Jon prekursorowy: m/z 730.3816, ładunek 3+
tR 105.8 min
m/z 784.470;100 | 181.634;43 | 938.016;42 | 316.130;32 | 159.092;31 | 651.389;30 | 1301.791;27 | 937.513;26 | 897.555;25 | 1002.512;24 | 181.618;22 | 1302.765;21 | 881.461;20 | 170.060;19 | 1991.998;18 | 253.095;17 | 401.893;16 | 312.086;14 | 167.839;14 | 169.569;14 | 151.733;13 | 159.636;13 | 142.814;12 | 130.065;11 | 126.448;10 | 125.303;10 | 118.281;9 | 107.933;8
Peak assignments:
- y7, 784.470
- y8 +L, 897.555
- y12²⁺, 651.389
- y17²⁺, 937.513
- b2 +WE, 316.130
- imm. W, 159.092
- y17²⁺ isotope, 938.016
Candidate sequences:
#1 WELNDETPLGHLPLTNALR (confidence 60%)
Neutral mass: 2188.123 Da

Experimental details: Organism of origin: Arabidopsis thaliana. Recorded for this sample: genotype: DCS3 overexpression (HA tag); treatment: immunoprecipitation bait DCS3 (HA tag). Digested with trypsin. Instrument: Orbitrap Fusion, HCD.